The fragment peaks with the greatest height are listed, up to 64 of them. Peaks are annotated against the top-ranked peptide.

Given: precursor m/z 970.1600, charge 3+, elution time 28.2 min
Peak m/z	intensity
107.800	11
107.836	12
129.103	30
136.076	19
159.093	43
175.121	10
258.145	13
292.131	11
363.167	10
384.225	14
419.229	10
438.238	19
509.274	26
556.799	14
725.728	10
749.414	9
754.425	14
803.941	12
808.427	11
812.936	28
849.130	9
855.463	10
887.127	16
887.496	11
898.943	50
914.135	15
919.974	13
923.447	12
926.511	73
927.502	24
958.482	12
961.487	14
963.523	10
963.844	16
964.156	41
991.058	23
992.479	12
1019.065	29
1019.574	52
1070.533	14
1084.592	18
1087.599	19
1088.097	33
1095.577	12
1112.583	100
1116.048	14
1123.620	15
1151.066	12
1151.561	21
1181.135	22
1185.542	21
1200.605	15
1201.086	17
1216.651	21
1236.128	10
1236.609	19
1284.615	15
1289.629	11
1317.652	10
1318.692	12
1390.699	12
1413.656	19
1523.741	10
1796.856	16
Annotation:
- 129.103: y1-H2O
- 136.076: Y immonium
- 159.093: W immonium
- 258.145: y2-NH3
- 292.131: int. YQ
- 363.167: int. AYQ
- 384.225: int. PTGK
- 419.229: b7-H2O++
- 438.238: y3
- 509.274: y4
- 556.799: b9++
- 754.425: b6
- 808.427: y7
- 812.936: b14++
- 855.463: b7
- 898.943: y16++
- 919.974: b16++
- 923.447: y8
- 926.511: b8
- 964.156: parent-H2O+++
- 1070.533: y9
- 1084.592: a9
- 1095.577: b9-NH3
- 1112.583: b9
- 1151.066: b20++
- 1151.561: b20++ iso1
- 1185.542: y10
- 1200.605: b21++
- 1236.128: b22++
- 1284.615: y11
- 1317.652: b23++
- 1390.699: y24++
- 1413.656: y12
- 1523.741: y13-H2O
- 1796.856: y16
Best match: QRQEVLTAWPTGKEVDFDEAVAYQK
Match probability: 99%
Chemical formula: C130H198N34O42
Share of listed intensity explained: 61%
Bond coverage: 15 of 24
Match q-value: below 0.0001
From protein: Glutamate mutase epsilon subunit (glmE, A0A8S0VVH7)
Residues: 16-40
Species: Acididesulfobacillus acetoxydans
Measured neutral mass: 2907.458 Da

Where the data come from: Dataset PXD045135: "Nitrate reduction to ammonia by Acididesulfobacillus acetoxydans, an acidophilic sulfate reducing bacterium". The biological source of the sample is Acididesulfobacillus acetoxydans. Sample details: strain: DSM 29876; material: cells; medium: anoxic basal medium with glycerol and yeast extract; time: mid-exponential phase; treatment: nitrate as electron acceptor (20 mM nitrate). Proteins were subjected to digestion with trypsin. Spectra were recorded on Orbitrap Exploris 480 using HCD fragmentation.